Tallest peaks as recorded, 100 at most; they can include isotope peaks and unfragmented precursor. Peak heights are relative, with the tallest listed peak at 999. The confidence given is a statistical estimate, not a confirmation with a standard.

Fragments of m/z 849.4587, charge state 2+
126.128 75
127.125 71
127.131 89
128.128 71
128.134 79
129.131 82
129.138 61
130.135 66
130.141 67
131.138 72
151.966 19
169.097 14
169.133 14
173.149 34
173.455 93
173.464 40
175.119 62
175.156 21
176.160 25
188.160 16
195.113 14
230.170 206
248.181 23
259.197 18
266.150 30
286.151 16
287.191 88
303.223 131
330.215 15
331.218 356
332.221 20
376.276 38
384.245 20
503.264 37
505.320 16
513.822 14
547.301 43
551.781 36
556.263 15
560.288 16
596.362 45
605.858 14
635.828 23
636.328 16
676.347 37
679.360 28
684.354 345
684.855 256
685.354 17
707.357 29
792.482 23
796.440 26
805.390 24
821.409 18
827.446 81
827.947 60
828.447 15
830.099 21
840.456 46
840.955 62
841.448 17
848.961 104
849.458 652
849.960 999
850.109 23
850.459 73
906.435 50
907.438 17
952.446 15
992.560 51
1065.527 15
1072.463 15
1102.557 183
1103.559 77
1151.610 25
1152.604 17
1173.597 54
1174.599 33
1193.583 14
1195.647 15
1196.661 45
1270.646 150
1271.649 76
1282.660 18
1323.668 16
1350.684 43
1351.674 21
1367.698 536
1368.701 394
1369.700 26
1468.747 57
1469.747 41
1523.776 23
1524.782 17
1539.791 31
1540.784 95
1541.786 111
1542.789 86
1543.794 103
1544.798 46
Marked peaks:
reporter 126.13
reporter 127.13
reporter 127.13
reporter 128.13
reporter 128.13
reporter 129.13
reporter 129.14
reporter 130.14
reporter 130.14
reporter 131.14
int PA 169.10
y1 175.12
int PP 195.11
intact tag 230.17
int PPA 266.15
y2-NH3 286.15
a1 303.22
b1 331.22
b1 M+1 332.22
y4 547.30
y9++ 551.78
int PVTEE 556.26
b4 596.36
y11++ 635.83
y11++ M+1 636.33
y5 676.35
y12++ 684.35
y12++ M+1 684.86
y12++ M+2 685.35
b6 792.48
y6 805.39
parent-H2O++ 840.46
parent-NH3++ 840.96
parent++ 849.46
parent++ M+1 849.96
parent++ M+2 850.46
y7 906.44
y7 M+1 907.44
y9 1102.56
y9 M+1 1103.56
b9 1151.61
b9 M+1 1152.60
y10 1173.60
y10 M+1 1174.60
y11 1270.65
y11 M+1 1271.65
b10 1282.66
y12-NH3 1350.68
y12 1367.70
y12 M+1 1368.70
y12 M+2 1369.70
Best candidate: (+229.16)-TPPAPVTEEMLQR, high
Mods: a TMT 6/10/11-plex tag on the N-terminus | Calculated mass: 1696.9021 Da | Precursor error: +0.4 ppm | Bond coverage: 10 of 12 | From protein: Stabilizer of axonemal microtubules 5 (SAXO5, Q8NA69) | Residues: 419-431 | Species: Homo sapiens | Residues the ladder does not order: P5-V6, L11-Q12

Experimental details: Sampled organism(s): Homo sapiens. Recorded for this sample: material: sperm from semen; clinical group: normal. The proteins were cleaved with trypsin. Fragmentation was carried out by HCD, with Orbitrap Fusion as the instrument.